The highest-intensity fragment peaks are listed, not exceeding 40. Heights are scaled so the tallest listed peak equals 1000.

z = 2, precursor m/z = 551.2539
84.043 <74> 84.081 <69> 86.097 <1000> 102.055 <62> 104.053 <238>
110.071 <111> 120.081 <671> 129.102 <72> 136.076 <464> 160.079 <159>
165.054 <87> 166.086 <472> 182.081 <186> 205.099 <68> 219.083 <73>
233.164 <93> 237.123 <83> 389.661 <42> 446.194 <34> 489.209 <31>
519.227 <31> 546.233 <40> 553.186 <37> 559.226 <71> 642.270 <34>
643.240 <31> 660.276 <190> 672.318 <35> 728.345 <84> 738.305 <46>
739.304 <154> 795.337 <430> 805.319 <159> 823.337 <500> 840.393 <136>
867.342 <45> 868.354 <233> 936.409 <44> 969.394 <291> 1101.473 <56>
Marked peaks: 86.097 is imm. L/I, 110.071 is imm. H, 120.081 is imm. F, 136.076 is imm. Y, 166.086 is y1, 237.123 is a2, 489.209 is b4, 546.233 is b5, 642.270 is b6-H2O, 643.240 is b6-NH3, 660.276 is b6, 795.337 is a7, 805.319 is b7-H2O, 823.337 is b7, 936.409 is b8
Sequence: TYSHGNYLF, 99%
Mods: none
Molecular formula: C52H68N12O15
Bonds covered: 5 of 8
Protein match: Vesicle-associated membrane protein 7 (VAMP7, P51809)
Location: 44-52
Precursor neutral mass: 1100.493 Da

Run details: Taxon: Homo sapiens. The study maps the MHC class I immunopeptidome of human melanoma to identify tumor antigens for immunotherapy. HLA class I-bound peptides were immunopurified and sequenced by LC-MS/MS, and the peptides were identified against sample-specific databases built from RNA-sequencing. The deposited runs come from several melanoma samples (cell lines or tumor tissues), each injected once or twice, with no treatment groups. The workflow contained no protease digestion step. Measured on orbitrap.